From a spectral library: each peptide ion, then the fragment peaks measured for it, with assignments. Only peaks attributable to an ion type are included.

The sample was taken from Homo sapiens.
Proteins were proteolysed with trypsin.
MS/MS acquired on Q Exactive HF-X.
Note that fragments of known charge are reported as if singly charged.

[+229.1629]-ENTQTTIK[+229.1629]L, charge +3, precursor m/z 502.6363
101.071 10 = immonium Q, 102.055 3 = immonium E
230.170 100 = cleaved tag, 331.218 4 = a1+
359.213 14 = b1+, 471.349 4 = y2-H2O+
473.255 24 = b2+, 489.360 63 = y2+
546.308 7 = a3+, 556.293 20 = b3-H2O+
574.303 32 = b3+, 602.444 18 = y3+
674.366 6 = a4+, 702.362 12 = b4+
703.491 9 = y4+, 785.398 4 = b5-H2O+
804.539 10 = y5+, 886.445 4 = b6-H2O+
Confidence: 99%

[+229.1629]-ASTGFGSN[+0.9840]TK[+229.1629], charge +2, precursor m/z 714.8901
230.170 50 = cleaved tag, 273.213 6 = a1+
301.208 10 = b1+, 360.244 2 = a2+
376.276 8 = y1+, 388.239 6 = b2+
461.292 2 = a3+, 477.324 24 = y2+
489.287 4 = b3+, 546.309 3 = b4+
592.351 2 = y3+, 679.384 2 = y4+
736.405 5 = y5+, 750.398 2 = b6+
837.434 2 = b7+, 883.474 2 = y6+
940.494 5 = y7+, 952.458 13 = b8+
1041.537 4 = y8+, 1053.509 2 = b9+
1128.573 6 = y9+, 1428.775 100 = prec+
Confidence: 99%

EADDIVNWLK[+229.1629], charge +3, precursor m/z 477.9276
102.055 3 = a1+, 159.092 58 = immonium W
173.092 5 = a2+, 183.076 9 = b2-H2O+
185.165 2 = int IV-CO, 187.071 1 = int AD
201.087 2 = b2+, 201.123 6 = int DI-CO
203.066 2 = int DD-CO, 213.160 1 = int IV
214.118 3 = int VN, 229.118 5 = int DI
230.170 20 = cleaved tag, 231.061 6 = int DD
273.134 6 = int NW-CO, 298.103 9 = b3-H2O+
301.129 2 = int NW, 302.098 5 = int ADD
329.710 3 = y3-NH3++, 344.145 4 = int DDI
359.249 2 = y1-NH3+, 376.275 100 = y1+
413.130 18 = b4-H2O+, 415.182 2 = int ADDI
431.140 8 = b4+, 489.360 47 = y2+
516.230 5 = a5+, 526.214 3 = b5-H2O+
544.224 3 = b5+, 675.440 9 = y3+
772.457 2 = y4-NH3+, 789.482 4 = y4+
871.522 1 = y5-NH3+
Confidence: 99%

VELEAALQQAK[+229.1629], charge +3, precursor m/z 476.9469
101.071 25 = immonium Q, 102.055 10 = immonium E
201.123 29 = a2+, 229.118 32 = b2+
230.170 100 = cleaved tag, 272.124 13 = int EAA
314.171 19 = int LEA, 342.202 7 = b3+
354.166 7 = int ELE-H2O, 372.176 5 = int ELE
376.275 95 = y1+, 385.207 11 = int LEAA
447.313 76 = y2+, 542.282 5 = b5+
557.361 5 = y3-H2O+, 558.344 20 = y3-NH3+
575.371 43 = y3+, 613.320 8 = b6+
685.419 13 = y4-H2O+, 686.404 18 = y4-NH3+
703.430 10 = y4+, 816.517 2 = y5+
Confidence: 99%

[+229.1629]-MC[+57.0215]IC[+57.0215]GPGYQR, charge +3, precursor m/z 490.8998
101.071 3 = immonium Q, 112.087 5 = immonium R-NH3
133.043 39 = immonium C(cam), 136.076 14 = immonium Y
155.081 9 = int GP, 158.092 6 = y1-NH3+
175.119 31 = y1+, 212.103 4 = int GPG
230.170 36 = cleaved tag, 286.151 5 = y2-NH3+
292.129 3 = int YQ, 303.177 4 = y2+
333.216 6 = a1+, 361.211 41 = b1+
446.204 3 = int PGYQ, 466.241 6 = y3+
493.247 19 = a2+, 506.235 3 = y4-NH3+
521.242 100 = b2+, 523.263 27 = y4+
603.289 5 = y5-NH3+, 606.331 26 = a3+
620.315 43 = y5+, 634.325 17 = b3+
660.310 7 = y6-NH3+, 677.337 43 = y6+
766.360 3 = a4+, 794.359 3 = b4+
837.367 12 = y7+, 851.376 3 = b5+
Confidence: 99%